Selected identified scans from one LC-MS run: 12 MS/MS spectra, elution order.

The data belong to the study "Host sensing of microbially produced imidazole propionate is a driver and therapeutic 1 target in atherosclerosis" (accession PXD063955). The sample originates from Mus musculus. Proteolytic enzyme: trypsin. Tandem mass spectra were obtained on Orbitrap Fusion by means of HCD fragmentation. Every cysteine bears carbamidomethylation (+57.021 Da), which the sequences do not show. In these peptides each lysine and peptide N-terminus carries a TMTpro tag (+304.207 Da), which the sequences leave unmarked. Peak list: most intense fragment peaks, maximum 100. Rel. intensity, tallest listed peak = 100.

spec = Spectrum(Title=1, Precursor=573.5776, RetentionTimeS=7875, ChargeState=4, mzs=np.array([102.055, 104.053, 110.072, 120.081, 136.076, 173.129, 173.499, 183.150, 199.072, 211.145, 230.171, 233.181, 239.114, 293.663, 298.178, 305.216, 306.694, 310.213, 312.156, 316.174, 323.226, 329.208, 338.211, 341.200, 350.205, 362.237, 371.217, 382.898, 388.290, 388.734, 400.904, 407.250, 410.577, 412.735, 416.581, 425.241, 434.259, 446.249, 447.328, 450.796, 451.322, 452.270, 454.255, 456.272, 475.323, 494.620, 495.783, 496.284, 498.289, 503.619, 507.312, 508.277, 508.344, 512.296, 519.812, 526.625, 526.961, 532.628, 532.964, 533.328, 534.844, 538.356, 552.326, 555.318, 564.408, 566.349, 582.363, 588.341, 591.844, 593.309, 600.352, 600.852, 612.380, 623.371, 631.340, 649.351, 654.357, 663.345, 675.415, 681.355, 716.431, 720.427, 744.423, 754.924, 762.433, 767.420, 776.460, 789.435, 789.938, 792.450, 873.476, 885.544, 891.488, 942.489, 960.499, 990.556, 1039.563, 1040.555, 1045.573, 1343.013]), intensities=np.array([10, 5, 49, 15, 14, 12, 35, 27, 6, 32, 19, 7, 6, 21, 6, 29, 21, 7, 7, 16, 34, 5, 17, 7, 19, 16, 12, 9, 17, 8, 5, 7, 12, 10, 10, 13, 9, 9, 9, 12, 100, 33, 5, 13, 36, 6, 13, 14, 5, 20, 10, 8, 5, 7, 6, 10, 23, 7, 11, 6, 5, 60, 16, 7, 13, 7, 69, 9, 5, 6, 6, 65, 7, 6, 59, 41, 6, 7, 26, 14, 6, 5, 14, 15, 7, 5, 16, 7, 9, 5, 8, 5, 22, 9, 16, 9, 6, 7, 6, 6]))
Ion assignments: 451.32 y1, 538.36 y2, 675.42 y3, 338.21 y3(2+), 776.46 y4, 388.73 y4(2+), 446.25 y5(2+), 990.56 y6, 495.78 y6(2+), 552.33 y7(2+), 600.85 y8(2+), 400.90 y8(3+), 434.26 b1, 649.35 b3, 762.43 b4, 329.21 y3-H2O(2+), 591.84 y8-H2O(2+), 631.34 b3-H2O, 744.42 b4-H2O, 873.48 b5-H2O, 960.50 b6-H2O, 507.31 a2, 298.18 internal SLP, 310.21 internal PLV, 425.24 internal PLVD, 663.35 internal PLVDTH, 102.06 imm E, 110.07 imm H, 305.22 whole tag, 496.28 y6(2+) iso1
Best candidate: ETNLESLPLVDTHSK
Probability: 99%

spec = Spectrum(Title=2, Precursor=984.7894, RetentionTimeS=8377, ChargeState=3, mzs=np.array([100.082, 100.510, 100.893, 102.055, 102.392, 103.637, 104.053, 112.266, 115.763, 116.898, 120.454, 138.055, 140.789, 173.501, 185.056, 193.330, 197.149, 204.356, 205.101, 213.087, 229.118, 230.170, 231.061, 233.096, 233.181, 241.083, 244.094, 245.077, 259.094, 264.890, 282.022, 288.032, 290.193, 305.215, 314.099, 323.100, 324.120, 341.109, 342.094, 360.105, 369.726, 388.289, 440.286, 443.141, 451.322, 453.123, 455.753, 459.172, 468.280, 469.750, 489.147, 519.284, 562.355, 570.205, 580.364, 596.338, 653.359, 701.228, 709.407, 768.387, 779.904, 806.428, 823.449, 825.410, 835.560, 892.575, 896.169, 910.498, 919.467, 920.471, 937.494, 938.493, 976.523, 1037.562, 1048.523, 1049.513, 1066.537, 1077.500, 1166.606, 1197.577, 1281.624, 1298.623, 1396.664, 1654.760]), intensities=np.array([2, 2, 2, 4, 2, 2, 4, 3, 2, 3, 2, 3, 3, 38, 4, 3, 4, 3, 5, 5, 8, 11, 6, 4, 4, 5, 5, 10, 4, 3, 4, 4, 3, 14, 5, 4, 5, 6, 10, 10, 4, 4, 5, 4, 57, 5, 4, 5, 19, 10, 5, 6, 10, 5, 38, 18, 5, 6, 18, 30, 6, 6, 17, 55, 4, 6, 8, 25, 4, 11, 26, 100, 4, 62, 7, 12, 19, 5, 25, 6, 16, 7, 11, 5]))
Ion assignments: 451.32 y1, 580.36 y2, 709.41 y3, 823.45 y4, 937.49 y5, 1066.54 y6, 1197.58 y7, 1298.62 y8, 468.28 b1, 596.34 b2, 653.36 b3, 768.39 b4, 825.41 b5, 938.49 b6, 1037.56 b7, 1166.61 b8, 1281.62 b9, 1396.66 b10, 1654.76 b12, 562.36 y2-H2O, 806.43 y4-NH3, 1048.52 y6-H2O, 1049.51 y6-NH3, 440.29 a1, 910.50 a6, 205.10 internal TM-CO, 229.12 internal VE, 231.06 internal DD, 233.10 internal TM, 241.08 internal EE-H2O, 244.09 internal EN, 245.08 internal ED, 259.09 internal EE, 342.09 internal EDD-H2O, 360.11 internal EDD, 459.17 internal VEDD, 489.15 internal EDDE, 102.06 imm E, 104.05 imm M, 305.22 whole tag
Best candidate: YQGDGIVEDDEETMENNEEK
Probability: 99%

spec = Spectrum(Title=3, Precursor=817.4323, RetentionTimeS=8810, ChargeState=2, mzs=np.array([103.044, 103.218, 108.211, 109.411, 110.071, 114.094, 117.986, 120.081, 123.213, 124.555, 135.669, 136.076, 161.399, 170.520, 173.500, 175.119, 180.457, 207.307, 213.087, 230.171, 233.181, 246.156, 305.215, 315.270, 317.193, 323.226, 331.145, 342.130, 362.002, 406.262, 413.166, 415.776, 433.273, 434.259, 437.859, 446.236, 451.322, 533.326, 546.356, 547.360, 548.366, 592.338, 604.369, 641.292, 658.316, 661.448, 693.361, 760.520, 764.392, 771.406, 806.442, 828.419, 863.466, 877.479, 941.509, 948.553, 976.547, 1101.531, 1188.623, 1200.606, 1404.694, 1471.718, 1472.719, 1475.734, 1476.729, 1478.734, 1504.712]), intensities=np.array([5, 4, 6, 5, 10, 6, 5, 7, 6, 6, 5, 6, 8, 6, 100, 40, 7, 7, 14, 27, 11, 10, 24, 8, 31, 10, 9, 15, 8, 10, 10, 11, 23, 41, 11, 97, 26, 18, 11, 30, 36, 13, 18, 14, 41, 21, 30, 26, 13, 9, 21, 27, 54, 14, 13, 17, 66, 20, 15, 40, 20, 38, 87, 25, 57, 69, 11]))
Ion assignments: 175.12 y1, 246.16 y2, 317.19 y3, 446.24 y4, 658.32 y6, 771.41 y7, 828.42 y8, 941.51 y9, 1101.53 y10, 1200.61 y11, 434.26 b1, 533.33 b2, 693.36 b3, 806.44 b4, 863.47 b5, 976.55 b6, 1188.62 b8, 641.29 y6-NH3, 406.26 a1, 948.55 a6, 331.15 internal CLG, 342.13 internal PDE, 413.17 internal PDEA, 305.22 whole tag
Best candidate: EVCLGIPDEAAR
Probability: 99%

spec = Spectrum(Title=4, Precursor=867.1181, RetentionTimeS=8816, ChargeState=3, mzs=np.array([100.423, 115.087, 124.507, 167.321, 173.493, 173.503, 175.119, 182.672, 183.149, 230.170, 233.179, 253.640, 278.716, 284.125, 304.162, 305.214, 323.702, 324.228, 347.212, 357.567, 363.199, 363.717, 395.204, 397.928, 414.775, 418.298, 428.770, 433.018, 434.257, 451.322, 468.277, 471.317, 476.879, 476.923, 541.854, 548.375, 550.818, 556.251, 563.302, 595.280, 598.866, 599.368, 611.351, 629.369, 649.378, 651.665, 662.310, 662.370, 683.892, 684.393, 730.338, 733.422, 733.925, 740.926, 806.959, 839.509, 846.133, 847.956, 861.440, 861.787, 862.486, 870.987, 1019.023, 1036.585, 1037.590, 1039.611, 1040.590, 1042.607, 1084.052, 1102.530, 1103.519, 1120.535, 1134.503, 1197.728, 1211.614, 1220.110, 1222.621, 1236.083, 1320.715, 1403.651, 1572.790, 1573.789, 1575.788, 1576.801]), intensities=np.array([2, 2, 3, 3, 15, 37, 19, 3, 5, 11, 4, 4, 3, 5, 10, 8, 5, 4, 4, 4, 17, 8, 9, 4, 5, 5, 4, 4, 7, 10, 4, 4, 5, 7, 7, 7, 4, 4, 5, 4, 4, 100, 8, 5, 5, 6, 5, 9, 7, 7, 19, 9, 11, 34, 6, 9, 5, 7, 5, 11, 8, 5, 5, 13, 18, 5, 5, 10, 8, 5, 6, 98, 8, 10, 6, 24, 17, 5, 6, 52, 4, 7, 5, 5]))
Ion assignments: 175.12 y1, 304.16 y2, 730.34 y6, 1134.50 y9, 1019.02 y14(2+), 434.26 b1, 563.30 b2, 683.89 b6(2+), 733.42 b7(2+), 806.96 b8(2+), 870.99 b9(2+), 861.44 precursor-NH3(3+), 305.21 whole tag, 684.39 b6(2+) iso1, 733.93 b7(2+) iso1
Best candidate: EEIKEEVFQEPAEEER
Probability: 90%

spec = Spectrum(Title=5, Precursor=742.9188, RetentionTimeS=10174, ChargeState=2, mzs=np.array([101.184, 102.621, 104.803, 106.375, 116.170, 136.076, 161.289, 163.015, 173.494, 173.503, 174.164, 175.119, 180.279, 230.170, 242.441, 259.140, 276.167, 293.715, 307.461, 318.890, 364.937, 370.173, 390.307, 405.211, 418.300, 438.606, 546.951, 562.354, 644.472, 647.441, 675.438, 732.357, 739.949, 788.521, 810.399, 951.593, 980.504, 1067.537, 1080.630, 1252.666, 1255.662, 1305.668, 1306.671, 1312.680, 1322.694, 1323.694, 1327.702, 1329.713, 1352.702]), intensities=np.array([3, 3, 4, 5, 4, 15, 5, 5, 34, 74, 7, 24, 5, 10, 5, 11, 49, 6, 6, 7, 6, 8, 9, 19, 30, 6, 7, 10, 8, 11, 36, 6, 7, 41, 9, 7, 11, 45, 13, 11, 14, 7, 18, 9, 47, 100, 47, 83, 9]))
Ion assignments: 175.12 y1, 276.17 y2, 405.21 y3, 810.40 y6, 980.50 y8, 1067.54 y9, 418.30 b1, 562.35 b3, 675.44 b4, 788.52 b5, 951.59 b6, 1080.63 b7, 259.14 y2-NH3, 390.31 a1, 647.44 a4, 136.08 imm Y
Best candidate: ISGLIYEETR
Probability: 99%

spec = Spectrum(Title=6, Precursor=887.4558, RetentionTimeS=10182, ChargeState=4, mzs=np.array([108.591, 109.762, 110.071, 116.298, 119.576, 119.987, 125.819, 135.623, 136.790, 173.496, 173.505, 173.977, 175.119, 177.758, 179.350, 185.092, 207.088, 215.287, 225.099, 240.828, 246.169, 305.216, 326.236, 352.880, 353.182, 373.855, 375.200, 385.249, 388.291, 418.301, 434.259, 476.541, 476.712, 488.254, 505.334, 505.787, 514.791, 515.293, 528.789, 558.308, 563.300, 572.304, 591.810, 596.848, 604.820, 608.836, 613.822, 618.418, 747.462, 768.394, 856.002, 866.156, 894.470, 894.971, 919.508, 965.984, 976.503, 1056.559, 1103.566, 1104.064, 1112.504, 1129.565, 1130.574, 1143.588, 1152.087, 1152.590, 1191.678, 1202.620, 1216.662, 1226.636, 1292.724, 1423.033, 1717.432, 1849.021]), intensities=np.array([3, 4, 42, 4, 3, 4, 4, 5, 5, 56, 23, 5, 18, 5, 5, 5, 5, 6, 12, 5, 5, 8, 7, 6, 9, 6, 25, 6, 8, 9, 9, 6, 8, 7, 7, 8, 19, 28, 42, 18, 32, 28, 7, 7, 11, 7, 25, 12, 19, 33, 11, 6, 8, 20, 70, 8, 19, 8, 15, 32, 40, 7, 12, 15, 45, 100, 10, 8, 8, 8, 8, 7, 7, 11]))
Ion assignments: 175.12 y1, 375.20 y3, 1112.50 y9, 894.47 y13(2+), 1103.57 y17(2+), 1152.09 y18(2+), 768.39 y18(3+), 1202.62 y19(2+), 418.30 b1, 505.33 b2, 618.42 b3, 747.46 b4, 919.51 b6, 1056.56 b7, 528.79 b7(2+), 1143.59 b8, 572.30 b8(2+), 563.30 b8-H2O(2+), 1226.64 b9-H2O, 613.82 b9-H2O(2+), 185.09 internal PS, 207.09 internal HS-H2O, 225.10 internal HS, 353.18 internal PPSA, 110.07 imm H, 305.22 whole tag, 1104.06 y17(2+) iso1, 1152.59 y18(2+) iso1
Best candidate: LSLEGDHSTPPSAYGSVKPYTNFDAER
Probability: 99%

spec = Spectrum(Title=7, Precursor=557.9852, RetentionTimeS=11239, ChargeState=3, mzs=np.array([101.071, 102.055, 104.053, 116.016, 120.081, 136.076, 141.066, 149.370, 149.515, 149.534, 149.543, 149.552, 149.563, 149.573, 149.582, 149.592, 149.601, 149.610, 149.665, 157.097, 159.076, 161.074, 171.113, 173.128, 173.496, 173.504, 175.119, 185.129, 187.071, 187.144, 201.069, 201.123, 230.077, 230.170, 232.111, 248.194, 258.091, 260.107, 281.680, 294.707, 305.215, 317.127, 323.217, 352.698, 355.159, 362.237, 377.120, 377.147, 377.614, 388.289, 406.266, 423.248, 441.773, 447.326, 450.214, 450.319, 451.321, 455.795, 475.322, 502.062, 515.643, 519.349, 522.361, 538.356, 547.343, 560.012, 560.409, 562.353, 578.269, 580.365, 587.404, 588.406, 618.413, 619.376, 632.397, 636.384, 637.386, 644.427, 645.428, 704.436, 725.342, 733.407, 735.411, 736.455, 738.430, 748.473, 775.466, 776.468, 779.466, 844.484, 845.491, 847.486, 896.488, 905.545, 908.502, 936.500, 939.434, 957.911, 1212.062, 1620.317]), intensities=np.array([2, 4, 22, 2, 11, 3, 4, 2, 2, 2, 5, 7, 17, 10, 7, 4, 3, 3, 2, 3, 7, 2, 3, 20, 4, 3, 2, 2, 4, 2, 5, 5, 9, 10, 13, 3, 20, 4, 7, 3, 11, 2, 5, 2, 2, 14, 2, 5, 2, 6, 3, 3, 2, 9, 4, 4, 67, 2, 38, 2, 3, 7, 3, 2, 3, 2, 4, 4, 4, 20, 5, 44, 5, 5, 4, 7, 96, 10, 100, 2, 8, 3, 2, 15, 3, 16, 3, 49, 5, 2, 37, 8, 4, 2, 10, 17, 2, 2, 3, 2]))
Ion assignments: 451.32 y1, 580.37 y2, 637.39 y3, 736.46 y4, 896.49 y5, 362.24 b1, 475.32 b2, 588.41 b3, 645.43 b4, 776.47 b5, 936.50 b6, 562.35 y2-H2O, 281.68 y2-H2O(2+), 619.38 y3-H2O, 447.33 a2, 560.41 a3, 748.47 a5, 908.50 a6, 157.10 internal VG, 159.08 internal GE-CO, 171.11 internal LG, 187.07 internal GE, 232.11 internal CV-CO, 260.11 internal CV, 317.13 internal CVG, 102.06 imm E, 104.05 imm M, 305.22 whole tag
Best candidate: GLLGMCVGEK
Probability: 99%

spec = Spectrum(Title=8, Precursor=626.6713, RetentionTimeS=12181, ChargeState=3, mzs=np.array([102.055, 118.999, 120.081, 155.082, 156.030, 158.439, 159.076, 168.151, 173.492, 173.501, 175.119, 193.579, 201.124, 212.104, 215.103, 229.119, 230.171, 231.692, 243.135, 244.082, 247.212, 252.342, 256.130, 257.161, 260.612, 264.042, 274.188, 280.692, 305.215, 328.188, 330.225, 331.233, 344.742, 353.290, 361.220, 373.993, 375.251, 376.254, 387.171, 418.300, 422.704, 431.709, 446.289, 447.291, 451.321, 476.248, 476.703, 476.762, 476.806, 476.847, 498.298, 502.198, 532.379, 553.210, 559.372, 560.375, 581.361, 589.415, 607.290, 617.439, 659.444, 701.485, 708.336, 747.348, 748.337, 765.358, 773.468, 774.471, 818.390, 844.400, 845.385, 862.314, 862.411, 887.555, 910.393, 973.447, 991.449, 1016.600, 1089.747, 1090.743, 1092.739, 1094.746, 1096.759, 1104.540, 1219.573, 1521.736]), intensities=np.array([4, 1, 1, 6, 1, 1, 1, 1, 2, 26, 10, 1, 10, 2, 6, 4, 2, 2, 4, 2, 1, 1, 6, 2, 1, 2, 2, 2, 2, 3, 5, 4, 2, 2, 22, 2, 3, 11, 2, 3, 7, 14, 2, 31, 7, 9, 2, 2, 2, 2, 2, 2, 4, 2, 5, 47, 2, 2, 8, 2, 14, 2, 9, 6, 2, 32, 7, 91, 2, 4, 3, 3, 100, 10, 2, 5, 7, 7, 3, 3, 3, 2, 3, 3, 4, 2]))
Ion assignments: 175.12 y1, 274.19 y2, 361.22 y3, 476.25 y4, 607.29 y5, 708.34 y6, 765.36 y7, 862.41 y8, 431.71 y8(2+), 991.45 y9, 1104.54 y10, 1219.57 y11, 376.25 b1, 447.29 b2, 560.38 b3, 659.44 b4, 774.47 b5, 887.56 b6, 1016.60 b7, 257.16 y2-NH3, 747.35 y7-H2O, 748.34 y7-NH3, 844.40 y8-H2O, 845.39 y8-NH3, 422.70 y8-H2O(2+), 973.45 y9-H2O, 532.38 a3, 155.08 internal PG, 159.08 internal GT, 201.12 internal DL-CO, 215.10 internal VD, 229.12 internal DL, 243.14 internal LE, 256.13 internal PGT, 328.19 internal LVD, 387.17 internal PGTM, 502.20 internal PGTMD, 102.06 imm E, 305.22 whole tag
Best candidate: AALVDLEPGTMDSVR
Probability: 99%

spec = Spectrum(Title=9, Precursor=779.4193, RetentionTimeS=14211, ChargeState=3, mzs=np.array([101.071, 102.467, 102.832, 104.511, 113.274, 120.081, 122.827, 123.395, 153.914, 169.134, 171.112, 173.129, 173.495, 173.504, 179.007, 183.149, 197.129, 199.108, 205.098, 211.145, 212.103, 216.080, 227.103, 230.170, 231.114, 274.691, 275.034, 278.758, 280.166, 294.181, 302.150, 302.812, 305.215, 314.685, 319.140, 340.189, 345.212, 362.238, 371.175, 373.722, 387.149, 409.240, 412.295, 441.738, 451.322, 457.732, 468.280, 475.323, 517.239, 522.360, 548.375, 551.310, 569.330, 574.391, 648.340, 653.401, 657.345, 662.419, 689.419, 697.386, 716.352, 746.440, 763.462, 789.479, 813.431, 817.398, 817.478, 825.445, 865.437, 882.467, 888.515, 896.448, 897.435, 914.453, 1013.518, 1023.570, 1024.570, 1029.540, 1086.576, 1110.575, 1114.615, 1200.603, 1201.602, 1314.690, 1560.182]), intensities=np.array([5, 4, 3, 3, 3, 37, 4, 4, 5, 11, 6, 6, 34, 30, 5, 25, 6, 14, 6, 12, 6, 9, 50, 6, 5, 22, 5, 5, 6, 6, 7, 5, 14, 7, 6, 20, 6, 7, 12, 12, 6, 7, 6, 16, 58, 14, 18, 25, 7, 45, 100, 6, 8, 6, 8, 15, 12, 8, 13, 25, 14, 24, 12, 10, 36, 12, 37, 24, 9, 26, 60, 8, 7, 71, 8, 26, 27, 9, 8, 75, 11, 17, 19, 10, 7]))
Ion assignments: 451.32 y1, 522.36 y2, 653.40 y3, 813.43 y4, 1023.57 y6, 468.28 b1, 569.33 b2, 697.39 b3, 825.45 b4, 882.47 b5, 1029.54 b6, 1200.60 b8, 865.44 b5-NH3, 319.14 internal FGN, 371.18 internal PIC, 101.07 imm Q, 120.08 imm F, 305.22 whole tag, 1024.57 y6 iso1, 1201.60 b8 iso1
Best candidate: YTQQGFGNLPICMAK
Probability: 99%

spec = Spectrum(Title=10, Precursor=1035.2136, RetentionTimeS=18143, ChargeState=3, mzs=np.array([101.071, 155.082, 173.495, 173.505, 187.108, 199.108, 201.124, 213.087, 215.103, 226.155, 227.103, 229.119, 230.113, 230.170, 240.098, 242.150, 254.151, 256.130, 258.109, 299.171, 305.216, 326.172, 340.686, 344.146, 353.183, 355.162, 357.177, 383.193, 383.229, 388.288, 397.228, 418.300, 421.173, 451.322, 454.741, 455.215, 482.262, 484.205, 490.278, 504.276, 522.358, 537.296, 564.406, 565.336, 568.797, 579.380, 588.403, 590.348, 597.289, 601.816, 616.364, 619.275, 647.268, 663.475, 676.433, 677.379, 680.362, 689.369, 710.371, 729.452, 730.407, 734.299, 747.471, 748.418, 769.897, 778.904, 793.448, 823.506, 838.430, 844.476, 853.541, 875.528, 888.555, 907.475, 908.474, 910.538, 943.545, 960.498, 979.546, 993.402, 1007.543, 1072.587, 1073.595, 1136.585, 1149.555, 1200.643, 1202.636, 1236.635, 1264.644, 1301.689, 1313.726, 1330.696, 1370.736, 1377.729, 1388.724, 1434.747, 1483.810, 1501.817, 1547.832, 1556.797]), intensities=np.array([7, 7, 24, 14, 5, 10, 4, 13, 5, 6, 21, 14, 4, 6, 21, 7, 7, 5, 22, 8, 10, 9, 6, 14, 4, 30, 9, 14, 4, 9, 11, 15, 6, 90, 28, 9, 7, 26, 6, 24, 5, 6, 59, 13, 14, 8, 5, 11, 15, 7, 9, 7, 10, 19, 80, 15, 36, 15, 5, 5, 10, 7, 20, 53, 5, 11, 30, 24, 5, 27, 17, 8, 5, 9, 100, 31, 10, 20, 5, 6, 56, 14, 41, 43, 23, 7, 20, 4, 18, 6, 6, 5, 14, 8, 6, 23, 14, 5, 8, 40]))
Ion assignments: 451.32 y1, 564.41 y2, 663.48 y3, 823.51 y4, 910.54 y5, 1073.60 y6, 1202.64 y7, 1330.70 y8, 1556.80 y10, 778.90 y10(2+), 418.30 b1, 565.34 b2, 680.36 b3, 793.45 b4, 908.47 b5, 1007.54 b6, 1136.59 b7, 1264.64 b8, 1377.73 b9, 1434.75 b10, 1547.83 b11, 769.90 y10-H2O(2+), 616.36 b3-CH4SO, 729.45 b4-CH4SO, 844.48 b5-CH4SO, 943.55 b6-CH4SO, 1072.59 b7-CH4SO, 1200.64 b8-CH4SO, 1313.73 b9-CH4SO, 979.55 a6, 187.11 internal DV-CO, 199.11 internal PE-CO, 201.12 internal DL-CO, 215.10 internal DV, 227.10 internal PE, 229.12 internal DL, 230.11 internal EQ-CO, 240.10 internal EQ-H2O, 242.15 internal QL, 258.11 internal EQ, 299.17 internal QLG, 344.15 internal DLD, 355.16 internal PEQ, 357.18 internal VEQ, 421.17 internal QEY, 484.21 internal PEQE, 647.27 internal PEQEY, 734.30 internal PEQEYS, 101.07 imm Q, 305.22 whole tag
Best candidate: LM(+15.99)DLDVEQLGIPEQEYSCVIK
Probability: 99%

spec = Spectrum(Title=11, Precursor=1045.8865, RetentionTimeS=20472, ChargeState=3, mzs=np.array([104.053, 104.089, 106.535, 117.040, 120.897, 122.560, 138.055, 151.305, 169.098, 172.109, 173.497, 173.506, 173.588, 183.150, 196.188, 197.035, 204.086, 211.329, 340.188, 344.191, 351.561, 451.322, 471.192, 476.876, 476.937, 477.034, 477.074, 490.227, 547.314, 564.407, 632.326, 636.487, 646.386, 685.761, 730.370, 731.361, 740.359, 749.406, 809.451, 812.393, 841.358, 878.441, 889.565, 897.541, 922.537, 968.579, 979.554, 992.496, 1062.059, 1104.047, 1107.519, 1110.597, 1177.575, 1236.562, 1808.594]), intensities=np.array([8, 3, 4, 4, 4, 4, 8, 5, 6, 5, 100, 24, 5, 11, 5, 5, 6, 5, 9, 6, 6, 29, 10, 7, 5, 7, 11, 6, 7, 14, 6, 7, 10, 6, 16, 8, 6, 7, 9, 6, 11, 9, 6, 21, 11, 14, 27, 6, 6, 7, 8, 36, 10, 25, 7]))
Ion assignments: 451.32 y1, 564.41 y2, 897.54 y5, 968.58 y6, 547.31 b3, 646.39 b4, 809.45 b5, 922.54 b6, 979.55 b7, 1110.60 b8, 104.05 imm M
Best candidate: GQGVYLGMPGCLPAYDALAGEFIK
Probability: 90%

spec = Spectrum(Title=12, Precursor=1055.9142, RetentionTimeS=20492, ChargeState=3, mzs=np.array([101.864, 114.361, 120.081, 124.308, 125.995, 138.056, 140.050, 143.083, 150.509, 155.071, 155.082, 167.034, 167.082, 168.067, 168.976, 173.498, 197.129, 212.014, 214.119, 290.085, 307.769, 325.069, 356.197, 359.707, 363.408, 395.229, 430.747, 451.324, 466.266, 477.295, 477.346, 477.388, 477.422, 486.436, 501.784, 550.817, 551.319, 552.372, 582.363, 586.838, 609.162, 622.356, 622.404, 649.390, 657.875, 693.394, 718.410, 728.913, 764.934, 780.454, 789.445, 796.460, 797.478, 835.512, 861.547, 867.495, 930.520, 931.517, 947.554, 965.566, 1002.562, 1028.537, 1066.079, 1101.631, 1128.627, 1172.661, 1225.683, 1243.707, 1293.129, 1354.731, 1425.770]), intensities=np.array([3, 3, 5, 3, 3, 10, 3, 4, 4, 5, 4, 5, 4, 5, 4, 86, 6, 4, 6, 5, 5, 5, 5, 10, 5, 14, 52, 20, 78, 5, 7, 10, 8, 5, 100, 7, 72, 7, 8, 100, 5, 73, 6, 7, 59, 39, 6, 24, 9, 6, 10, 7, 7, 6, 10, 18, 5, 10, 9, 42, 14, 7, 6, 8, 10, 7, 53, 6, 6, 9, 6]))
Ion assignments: 451.32 y1, 552.37 y2, 797.48 y5, 965.57 y7, 1128.63 y8, 1225.68 y9, 1354.73 y10, 1425.77 y11, 718.41 b5, 789.45 b6, 931.52 b8, 1002.56 b9, 1101.63 b10, 1172.66 b11, 1243.71 b12, 780.45 y5-NH3, 947.55 y7-H2O, 477.30 a2
Best candidate: EAAAAAAAAVAAAAAAAAAAEPYPASGTTK
Probability: 90%